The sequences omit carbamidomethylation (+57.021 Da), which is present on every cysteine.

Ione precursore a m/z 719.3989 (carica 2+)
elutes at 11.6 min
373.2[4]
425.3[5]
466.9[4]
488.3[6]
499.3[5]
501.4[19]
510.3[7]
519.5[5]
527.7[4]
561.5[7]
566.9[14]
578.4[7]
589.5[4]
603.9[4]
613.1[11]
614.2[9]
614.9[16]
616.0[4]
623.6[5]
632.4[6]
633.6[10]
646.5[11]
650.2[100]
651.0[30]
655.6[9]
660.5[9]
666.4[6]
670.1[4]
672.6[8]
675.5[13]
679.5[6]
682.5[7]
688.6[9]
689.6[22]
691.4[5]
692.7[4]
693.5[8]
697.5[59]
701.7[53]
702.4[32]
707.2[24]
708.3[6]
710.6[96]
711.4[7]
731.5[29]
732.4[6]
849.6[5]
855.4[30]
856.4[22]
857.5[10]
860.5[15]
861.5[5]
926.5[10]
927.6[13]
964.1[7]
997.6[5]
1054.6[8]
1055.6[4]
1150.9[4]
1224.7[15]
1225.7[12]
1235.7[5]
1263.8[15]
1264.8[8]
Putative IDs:
* GRGIGHEAATSILR	0.99
Mods: none
Share of listed intensity explained: 30%
Backbone bonds with an ion: 9 of 13
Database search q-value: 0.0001
Protein match: Uncharacterized protein (Tb09.160.4750, Q38ET1)
Protein's organism: Trypanosoma brucei
Stretches of unproven order: G1-R2, G3-I4, S11-L13
Peak assignments:
  488.3 y4
  499.3 y9²⁺
  578.4 b6
  589.5 y5
  613.1 y12²⁺
  660.5 y6
  679.5 a7
  710.6 prec-H2O²⁺
  731.5 y7
  732.4 y7 M+1
  849.6 b9
  860.5 y8
  861.5 y8 M+1
  997.6 y9
  1054.6 y10
  1055.6 y10 M+1
  1224.7 y12
  1225.7 y12 M+1
  1235.7 a13
  1263.8 b13
  1264.8 b13 M+1

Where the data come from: Taxonomy: Trypanosoma brucei brucei TREU927. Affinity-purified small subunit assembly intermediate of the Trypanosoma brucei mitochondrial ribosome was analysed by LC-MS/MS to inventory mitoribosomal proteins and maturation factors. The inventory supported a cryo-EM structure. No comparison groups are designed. Recorded for this sample: strain: TREU927; material: affinity-purified mitoribosomal small subunit assembly intermediate. Digested with trypsin. Instrument = LTQ Orbitrap Elite. The fragment scans are low resolution (about ±0.5 m/z).